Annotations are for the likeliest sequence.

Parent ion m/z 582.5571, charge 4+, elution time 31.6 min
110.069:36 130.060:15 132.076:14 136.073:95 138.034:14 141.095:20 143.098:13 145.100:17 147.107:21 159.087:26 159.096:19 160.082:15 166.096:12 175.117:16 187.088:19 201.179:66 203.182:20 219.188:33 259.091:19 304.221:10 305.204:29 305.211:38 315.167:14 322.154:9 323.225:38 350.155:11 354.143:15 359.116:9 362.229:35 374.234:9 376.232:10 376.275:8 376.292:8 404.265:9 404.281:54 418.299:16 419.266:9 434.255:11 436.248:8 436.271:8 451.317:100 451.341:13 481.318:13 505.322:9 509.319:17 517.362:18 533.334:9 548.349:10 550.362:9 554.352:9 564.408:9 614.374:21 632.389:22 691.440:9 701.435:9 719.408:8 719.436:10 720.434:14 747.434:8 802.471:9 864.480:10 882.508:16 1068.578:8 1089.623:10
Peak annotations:
  136.073 immonium Y
  305.211 whole tag
  359.116 internal-NED
  376.292 a1
  404.281 b1
  451.317 y1
  517.362 b2
  614.374 y2
  632.389 b3
  719.436 b4
  802.471 y4
  864.480 b5-H2O
  1068.578 b6
Peptide candidates:
1) (itraq8)-VLN(deam)SYWVNEDSTYK(itraq8) (prob. 0.98)
Modifications: an iTRAQ 8-plex tag on the N-terminus, deamidation on N3 and an iTRAQ 8-plex tag on K14
Share of listed intensity explained: 33%
Cleavages seen: 8 of 13
Order not fixed by the main ion series: Y5-W6, V7-D10, S11-T12

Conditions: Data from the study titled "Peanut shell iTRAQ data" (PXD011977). The biological source of the sample is Arachis hypogaea. Sample details: run type: fraction series; material: shell; extract: high-pH reversed-phase peptide fraction; itraq channels: mixed treatment conditions. Protease used: trypsin. Tandem mass spectra were obtained on TripleTOF 5600.